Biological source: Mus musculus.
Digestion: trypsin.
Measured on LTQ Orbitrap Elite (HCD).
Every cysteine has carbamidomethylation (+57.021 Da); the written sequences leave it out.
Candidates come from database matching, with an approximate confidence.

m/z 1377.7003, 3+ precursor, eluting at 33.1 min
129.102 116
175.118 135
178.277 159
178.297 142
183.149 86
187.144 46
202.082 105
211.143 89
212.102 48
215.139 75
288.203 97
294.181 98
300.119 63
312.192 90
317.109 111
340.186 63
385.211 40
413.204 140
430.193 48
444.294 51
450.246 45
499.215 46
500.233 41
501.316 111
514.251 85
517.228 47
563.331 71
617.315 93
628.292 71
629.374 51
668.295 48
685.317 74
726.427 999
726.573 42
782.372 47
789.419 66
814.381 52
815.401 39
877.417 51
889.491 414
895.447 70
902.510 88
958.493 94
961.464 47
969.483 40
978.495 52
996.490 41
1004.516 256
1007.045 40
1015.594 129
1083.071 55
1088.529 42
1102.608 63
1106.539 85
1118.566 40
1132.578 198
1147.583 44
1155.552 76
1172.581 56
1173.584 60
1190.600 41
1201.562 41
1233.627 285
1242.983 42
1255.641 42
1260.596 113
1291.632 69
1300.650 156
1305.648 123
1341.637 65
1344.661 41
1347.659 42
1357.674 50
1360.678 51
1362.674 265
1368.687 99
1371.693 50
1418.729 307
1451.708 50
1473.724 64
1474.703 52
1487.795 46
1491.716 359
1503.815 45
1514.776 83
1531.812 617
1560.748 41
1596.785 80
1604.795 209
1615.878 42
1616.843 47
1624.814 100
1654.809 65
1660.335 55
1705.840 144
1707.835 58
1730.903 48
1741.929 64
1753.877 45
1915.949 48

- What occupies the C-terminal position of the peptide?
  R, that is, arginine.

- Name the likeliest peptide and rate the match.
  1) NSDLSPELLHQALLPLTSDNGPLTLEETQDYPQGGVLR, probability 99%

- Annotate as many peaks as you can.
  175.12 -> y1, 183.15 -> internal-LP-CO, 187.14 -> internal-LT-CO, 202.08 -> b2, 211.14 -> internal-LP, 215.14 -> internal-LT, 288.20 -> y2, 294.18 -> internal-PLT-H2O, 312.19 -> internal-PLT, 317.11 -> b3, 340.19 -> internal-PEL, 413.20 -> internal-DLSP, 430.19 -> b4, 444.29 -> y4, 450.25 -> internal-LHQA, 499.22 -> b5-H2O, 501.32 -> y5, 514.25 -> internal-PLTSD, 517.23 -> b5, 617.32 -> y11²⁺, 628.29 -> internal-PLTSDN, 629.37 -> y6, 726.43 -> y7, 889.49 -> y8, 958.49 -> y17²⁺, 969.48 -> b9, 978.50 -> y18-NH3²⁺, 1004.52 -> y9, 1088.53 -> b10-H2O, 1106.54 -> b10, 1132.58 -> y10, 1233.63 -> y11, 1255.64 -> b24-NH3²⁺, 1291.63 -> y24-H2O²⁺, 1300.65 -> y24²⁺, 1305.65 -> b12, 1344.66 -> y12-H2O, 1362.67 -> y12, 1371.69 -> precursor-H2O³⁺, 1418.73 -> b13, 1491.72 -> y13, 1503.82 -> a14, 1514.78 -> b14-NH3, 1531.81 -> b14, 1604.80 -> y14, 1705.84 -> y15, 1741.93 -> b16